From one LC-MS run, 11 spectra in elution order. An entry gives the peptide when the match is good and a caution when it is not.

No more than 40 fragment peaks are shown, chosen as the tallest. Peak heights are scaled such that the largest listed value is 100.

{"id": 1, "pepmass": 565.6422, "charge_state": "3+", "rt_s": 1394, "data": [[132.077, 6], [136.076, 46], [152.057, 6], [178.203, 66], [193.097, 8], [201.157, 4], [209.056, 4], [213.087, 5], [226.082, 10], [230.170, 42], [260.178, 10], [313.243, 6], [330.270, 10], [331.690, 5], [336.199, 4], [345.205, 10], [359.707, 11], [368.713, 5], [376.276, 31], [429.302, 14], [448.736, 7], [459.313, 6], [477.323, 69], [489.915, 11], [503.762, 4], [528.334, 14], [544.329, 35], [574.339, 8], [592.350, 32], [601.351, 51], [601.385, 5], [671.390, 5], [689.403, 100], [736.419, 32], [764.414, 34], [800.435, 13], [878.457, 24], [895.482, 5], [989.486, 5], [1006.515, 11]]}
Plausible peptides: {"K(tmt)ADGYNQPDTK(tmt)": "leaning, 75%", "(tmt)-KADGYNQPDTK(tmt)": "doubtful, 25%"}
The peaks do not settle the modification site.
Protein match: Heterogeneous nuclear ribonucleoprotein Q (Syncrip, Q7TMK9)
Fragment annotation (top candidate):
  136.08 imm Y
  213.09 int. PD
  230.17 cleaved tag
  330.27 a1
  336.20 y4-H2O++
  345.21 y4++
  376.28 y1
  429.30 b2
  459.31 y2-H2O
  477.32 y2
  503.76 b7++
  544.33 b3
  574.34 y3-H2O
  592.35 y3
  601.35 b4
  671.39 y4-H2O
  689.40 y4
  736.42 a5
  764.41 b5
  800.44 y5-NH3
  878.46 b6
  989.49 b7-NH3
  1006.52 b7

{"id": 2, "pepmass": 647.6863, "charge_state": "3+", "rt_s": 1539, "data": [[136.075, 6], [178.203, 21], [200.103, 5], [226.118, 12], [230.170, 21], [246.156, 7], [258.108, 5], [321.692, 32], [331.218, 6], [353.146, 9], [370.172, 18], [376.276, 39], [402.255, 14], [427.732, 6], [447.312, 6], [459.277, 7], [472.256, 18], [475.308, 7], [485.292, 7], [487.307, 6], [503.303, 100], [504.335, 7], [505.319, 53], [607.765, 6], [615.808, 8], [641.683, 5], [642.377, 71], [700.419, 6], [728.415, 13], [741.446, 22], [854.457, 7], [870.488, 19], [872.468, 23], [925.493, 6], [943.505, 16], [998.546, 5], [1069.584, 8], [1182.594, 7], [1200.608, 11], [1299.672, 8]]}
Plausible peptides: {"(tmt)-TATP(ox)QQAQEVHEK(tmt)": "tentative, 40%"}
Fragment annotation:
  200.10 int. QA
  230.17 cleaved tag
  258.11 int. QE
  321.69 y3++
  331.22 b1
  370.17 int. P(ox)QQ
  376.28 y1
  402.26 b2
  475.31 a3
  485.29 b3-H2O
  487.31 y2-H2O
  503.30 b3
  505.32 y2
  641.68 prec-H2O+++
  642.38 y3
  741.45 y4
  854.46 b6-H2O
  870.49 y5
  872.47 b6
  925.49 b7-H2O
  943.51 b7
  998.55 y6
  1069.58 y7
  1182.59 b9-H2O
  1200.61 b9
  1299.67 b10

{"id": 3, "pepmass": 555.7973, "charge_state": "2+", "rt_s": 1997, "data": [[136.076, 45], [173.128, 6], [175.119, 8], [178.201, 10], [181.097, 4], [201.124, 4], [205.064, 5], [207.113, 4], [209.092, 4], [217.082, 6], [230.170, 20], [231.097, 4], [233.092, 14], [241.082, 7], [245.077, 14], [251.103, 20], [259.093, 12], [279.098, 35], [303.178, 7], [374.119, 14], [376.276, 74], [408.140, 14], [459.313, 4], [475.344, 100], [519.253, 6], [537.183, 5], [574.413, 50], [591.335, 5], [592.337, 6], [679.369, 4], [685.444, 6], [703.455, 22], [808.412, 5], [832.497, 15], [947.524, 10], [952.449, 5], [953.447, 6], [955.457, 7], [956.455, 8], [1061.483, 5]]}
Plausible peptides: {"YDEEVVK(tmt)": "confident, 99%"}
Chemical formula: C47[13C]4H80N9[15N]O17
Fragment annotation:
  136.08 imm Y
  217.08 int. DE-CO
  230.17 cleaved tag
  231.10 int. EE-CO
  241.08 int. EE-H2O
  245.08 int. DE
  251.10 a2
  259.09 int. EE
  279.10 b2
  374.12 int. DEE
  376.28 y1
  408.14 b3
  475.34 y2
  537.18 b4
  574.41 y3
  685.44 y4-H2O
  703.46 y4
  832.50 y5
  947.52 y6

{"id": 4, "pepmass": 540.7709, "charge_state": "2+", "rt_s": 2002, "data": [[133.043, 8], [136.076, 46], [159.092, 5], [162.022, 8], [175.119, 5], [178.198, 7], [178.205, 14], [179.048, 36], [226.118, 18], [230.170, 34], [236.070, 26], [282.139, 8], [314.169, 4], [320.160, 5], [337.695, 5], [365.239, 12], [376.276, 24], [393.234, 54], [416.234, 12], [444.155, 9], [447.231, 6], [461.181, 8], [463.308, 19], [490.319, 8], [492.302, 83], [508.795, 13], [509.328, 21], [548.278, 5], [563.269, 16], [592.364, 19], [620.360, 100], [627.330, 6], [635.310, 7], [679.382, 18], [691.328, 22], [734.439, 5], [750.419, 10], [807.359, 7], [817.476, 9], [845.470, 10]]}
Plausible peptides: {"(tmt)-YVQPQGC(cam)": "fairly confident, 95%"}
Chemical formula: C44[13C]4H74N11[15N]O14S
Protein match: Putative phospholipase B-like 2 (Plbd2, Q3TCN2)
Cleavage: one end was not made by the enzyme
Fragment annotation:
  133.04 imm C(cam)
  136.08 imm Y
  179.05 y1
  226.12 int. QP
  230.17 cleaved tag
  236.07 y2
  365.24 a1
  393.23 b1
  444.16 y4-NH3
  461.18 y4
  492.30 b2
  592.36 a3
  620.36 b3
  817.48 a5
  845.47 b5

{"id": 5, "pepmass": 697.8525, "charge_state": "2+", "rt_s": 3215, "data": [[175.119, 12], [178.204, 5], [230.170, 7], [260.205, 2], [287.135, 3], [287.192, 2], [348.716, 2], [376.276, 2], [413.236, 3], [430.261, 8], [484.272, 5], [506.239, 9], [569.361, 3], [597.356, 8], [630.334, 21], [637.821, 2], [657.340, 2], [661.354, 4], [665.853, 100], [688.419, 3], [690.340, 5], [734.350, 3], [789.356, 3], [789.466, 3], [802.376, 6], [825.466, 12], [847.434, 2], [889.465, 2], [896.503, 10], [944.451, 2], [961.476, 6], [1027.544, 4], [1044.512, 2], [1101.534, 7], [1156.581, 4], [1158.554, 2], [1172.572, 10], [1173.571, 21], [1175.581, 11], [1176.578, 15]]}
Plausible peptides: {"(tmt)-GM(ox)NIVEAMER": "fairly confident, 90%"}
Chemical formula: C54[13C]4H100N15[15N]O19S2
Protein match: Peptidyl-prolyl cis-trans isomerase A (Ppia, P17742)
Cleavage: one end was not made by the enzyme
Fragment annotation:
  175.12 y1
  230.17 cleaved tag
  287.14 y2-NH3
  287.19 b1
  484.27 b3-CH4SO
  506.24 y4
  597.36 b4-CH4SO
  661.35 b4
  665.85 prec-CH4SO++
  734.35 y6
  825.47 b6-CH4SO
  847.43 y7
  889.47 b6
  896.50 b7-CH4SO
  944.45 y8-NH3
  961.48 y8
  1027.54 b8-CH4SO
  1044.51 y9-CH4SO
  1156.58 b9-CH4SO

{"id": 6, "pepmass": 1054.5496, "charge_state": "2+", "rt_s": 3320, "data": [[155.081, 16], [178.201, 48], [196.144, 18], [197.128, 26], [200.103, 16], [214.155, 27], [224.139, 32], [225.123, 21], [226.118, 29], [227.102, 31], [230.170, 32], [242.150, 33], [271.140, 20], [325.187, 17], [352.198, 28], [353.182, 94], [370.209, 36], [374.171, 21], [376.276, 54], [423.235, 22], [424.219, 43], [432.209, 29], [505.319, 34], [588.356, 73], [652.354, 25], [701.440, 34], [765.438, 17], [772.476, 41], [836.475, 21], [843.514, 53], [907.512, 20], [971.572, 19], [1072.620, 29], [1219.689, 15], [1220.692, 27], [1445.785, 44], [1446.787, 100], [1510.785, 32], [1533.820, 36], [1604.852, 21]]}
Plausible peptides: {"QLQAASPEFTQAAIM(ox)EK(tmt)": "confident, 99%"}
Chemical formula: C89[13C]4H151N22[15N]O30S
Protein match: Aromatic-L-amino-acid decarboxylase (Ddc, O88533)
Fragment annotation:
  214.16 a2
  224.14 b2-H2O
  225.12 b2-NH3
  230.17 cleaved tag
  242.15 b2
  271.14 int. QAA
  352.20 b3-H2O
  353.18 b3-NH3
  370.21 b3
  374.17 int. PEF
  376.28 y1
  423.24 b4-H2O
  424.22 b4-NH3
  505.32 y2
  588.36 y3-CH4SO
  652.35 y3
  701.44 y4-CH4SO
  765.44 y4
  772.48 y5-CH4SO
  836.48 y5
  843.51 y6-CH4SO
  907.51 y6
  971.57 y7-CH4SO
  1072.62 y8-CH4SO
  1219.69 y9-CH4SO
  1445.79 y11-CH4SO

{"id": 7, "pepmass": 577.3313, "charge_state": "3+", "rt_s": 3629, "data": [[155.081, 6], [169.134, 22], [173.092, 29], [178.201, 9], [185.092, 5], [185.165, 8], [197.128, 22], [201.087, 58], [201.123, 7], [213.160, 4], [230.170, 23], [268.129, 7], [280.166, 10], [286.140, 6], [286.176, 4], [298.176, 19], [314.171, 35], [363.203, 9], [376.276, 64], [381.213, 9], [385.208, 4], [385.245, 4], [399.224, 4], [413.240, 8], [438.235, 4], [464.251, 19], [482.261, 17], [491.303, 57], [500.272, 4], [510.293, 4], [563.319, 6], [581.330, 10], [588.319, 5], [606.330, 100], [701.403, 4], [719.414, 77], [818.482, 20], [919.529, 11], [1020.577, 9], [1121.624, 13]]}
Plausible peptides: {"AEIVPVTTTVLDDK(tmt)": "confident, 99%"}
Chemical formula: C74[13C]4H133N16[15N]O26
Protein match: 3-ketoacyl-CoA thiolase A, peroxisomal (Acaa1a, Q921H8)
Fragment annotation:
  169.13 int. VP-CO
  173.09 a2
  185.17 int. IV-CO
  197.13 int. VP
  201.09 b2
  201.12 int. VT
  213.16 int. IV
  230.17 cleaved tag
  280.17 int. PVT-H2O
  286.18 a3
  298.18 int. PVT
  314.17 b3
  376.28 y1
  385.25 a4
  399.22 int. PVTT
  413.24 b4
  491.30 y2
  500.27 int. PVTTT
  510.29 b5
  588.32 y3-H2O
  606.33 y3
  701.40 y4-H2O
  719.41 y4
  818.48 y5
  919.53 y6
  1020.58 y7
  1121.62 y8

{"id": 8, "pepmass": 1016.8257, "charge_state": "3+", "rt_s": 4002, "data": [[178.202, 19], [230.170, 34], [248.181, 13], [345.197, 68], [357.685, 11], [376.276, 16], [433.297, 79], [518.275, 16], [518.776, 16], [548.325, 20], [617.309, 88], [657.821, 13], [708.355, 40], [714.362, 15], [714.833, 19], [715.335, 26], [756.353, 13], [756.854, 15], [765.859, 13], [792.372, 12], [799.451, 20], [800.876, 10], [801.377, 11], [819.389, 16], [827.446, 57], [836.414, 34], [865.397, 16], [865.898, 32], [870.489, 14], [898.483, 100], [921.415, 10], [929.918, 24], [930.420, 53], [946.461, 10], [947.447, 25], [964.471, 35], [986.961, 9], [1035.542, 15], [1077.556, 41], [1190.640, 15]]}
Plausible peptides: {"(tmt)-N(deam)ASNPLAHYDDTAEEILQQC(cam)DGK(tmt)": "confident, 98%"}
Chemical formula: C123[13C]8H204N32[15N]2O47S
Protein match: Cystathionine beta-synthase (Cbs, Q91WT9)
Fragment annotation:
  230.17 cleaved tag
  345.20 b1
  376.28 y1
  433.30 y2
  518.28 b8++
  518.78 b8++ isotope
  548.33 y3
  617.31 b4
  708.36 y4
  714.36 b5
  714.83 b11++
  715.34 b11++ isotope
  756.35 b12-H2O++
  756.85 b12-H2O++ isotope
  799.45 a6
  800.88 b13++
  801.38 b13++ isotope
  819.39 y5-NH3
  827.45 b6
  836.41 y5
  865.40 b14++
  865.90 b14++ isotope
  870.49 a7
  898.48 b7
  929.92 b15++
  930.42 b15++ isotope
  946.46 y6-H2O
  947.45 y6-NH3
  964.47 y6
  1035.54 b8
  1077.56 y7
  1190.64 y8

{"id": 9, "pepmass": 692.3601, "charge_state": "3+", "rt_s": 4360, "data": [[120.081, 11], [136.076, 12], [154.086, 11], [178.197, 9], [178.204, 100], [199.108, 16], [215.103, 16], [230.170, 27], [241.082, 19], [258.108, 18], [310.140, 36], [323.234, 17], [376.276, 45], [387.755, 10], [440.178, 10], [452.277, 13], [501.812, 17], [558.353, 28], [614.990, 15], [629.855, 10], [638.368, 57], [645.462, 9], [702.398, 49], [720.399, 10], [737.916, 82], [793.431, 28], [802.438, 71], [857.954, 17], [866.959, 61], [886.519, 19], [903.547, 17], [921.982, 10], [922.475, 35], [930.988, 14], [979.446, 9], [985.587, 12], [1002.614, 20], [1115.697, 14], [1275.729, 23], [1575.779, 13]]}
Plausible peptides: no peptide assigned

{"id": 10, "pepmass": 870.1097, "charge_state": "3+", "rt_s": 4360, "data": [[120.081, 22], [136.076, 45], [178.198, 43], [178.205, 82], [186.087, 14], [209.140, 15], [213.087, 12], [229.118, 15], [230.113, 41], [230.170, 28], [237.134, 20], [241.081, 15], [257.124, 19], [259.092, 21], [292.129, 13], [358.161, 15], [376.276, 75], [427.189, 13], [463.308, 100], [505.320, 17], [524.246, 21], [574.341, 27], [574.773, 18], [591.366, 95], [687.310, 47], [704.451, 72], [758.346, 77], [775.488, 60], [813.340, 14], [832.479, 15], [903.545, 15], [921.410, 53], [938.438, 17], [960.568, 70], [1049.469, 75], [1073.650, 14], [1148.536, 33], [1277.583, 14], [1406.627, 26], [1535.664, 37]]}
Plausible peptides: {"HVDTAYAYQVEEEIGQAIQSK(tmt)": "confident, 99%"}
Chemical formula: C112[13C]4H179N28[15N]O39
Fragment annotation:
  136.08 imm Y
  186.09 int. GQ
  209.14 a2
  229.12 int. VE
  230.17 cleaved tag
  237.13 b2
  241.08 int. EE-H2O
  257.12 int. GQA
  259.09 int. EE
  292.13 int. YQ
  358.16 int. VEE
  376.28 y1
  463.31 y2
  524.25 b5
  574.34 y3-NH3
  574.77 b10++
  591.37 y3
  687.31 b6
  704.45 y4
  758.35 b7
  775.49 y5
  903.55 y6
  921.41 b8
  960.57 y7
  1049.47 b9
  1073.65 y8
  1148.54 b10
  1277.58 b11
  1406.63 b12
  1535.66 b13

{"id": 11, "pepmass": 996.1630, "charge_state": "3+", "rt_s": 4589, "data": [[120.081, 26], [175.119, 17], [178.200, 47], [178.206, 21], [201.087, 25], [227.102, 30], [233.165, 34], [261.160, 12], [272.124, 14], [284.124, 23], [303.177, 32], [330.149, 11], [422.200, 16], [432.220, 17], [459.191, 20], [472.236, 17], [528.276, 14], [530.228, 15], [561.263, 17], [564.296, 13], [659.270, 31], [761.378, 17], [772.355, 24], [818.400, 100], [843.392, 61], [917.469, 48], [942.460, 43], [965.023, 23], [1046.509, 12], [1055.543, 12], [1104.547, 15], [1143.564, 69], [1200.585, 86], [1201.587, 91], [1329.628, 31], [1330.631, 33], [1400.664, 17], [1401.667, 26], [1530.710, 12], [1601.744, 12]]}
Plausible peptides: {"FLPMTEAELAVLAAEAEGPEVGTVEEQR": "confident, 99%"}
Chemical formula: C130H208N32O46S
Protein match: Perilipin-5 (Plin5, Q8BVZ1)
Fragment annotation:
  120.08 imm F
  175.12 y1
  201.09 int. EA
  227.10 int. PE
  233.17 a2
  261.16 b2
  272.12 int. AAE
  284.12 int. EGP
  303.18 y2
  330.15 int. PMT
  432.22 y3
  459.19 int. PMTE
  530.23 int. PMTEA
  561.26 y4
  659.27 int. PMTEAE
  761.38 y6
  818.40 y7
  917.47 y8
  1046.51 y9
  1143.56 y10
  1200.59 y11
  1201.59 y11 isotope
  1329.63 y12
  1330.63 y12 isotope
  1400.66 y13
  1401.67 y13 isotope

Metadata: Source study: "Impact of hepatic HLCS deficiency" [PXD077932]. The sample was sourced from Mus musculus. Liver lysed in 8 M urea/TEAB, digested with LysC and trypsin, TMT 10-plex labelled, basic pH reverse-phase fractionation into 24 fractions, each run 2 h on Easy nLC 1200 with Orbitrap Fusion Lumos, HCD MS2. Conditions of this sample: run type: fraction series; material: liver; genotype: Hlcs floxed; time: 24 h fasted; tmt mix: eGFP-injected control and iCre-injected Hlcs liver knockout; fraction: 20. The peptides result from digestion with trypsin. MS/MS on Orbitrap Fusion Lumos, fragmentation by HCD.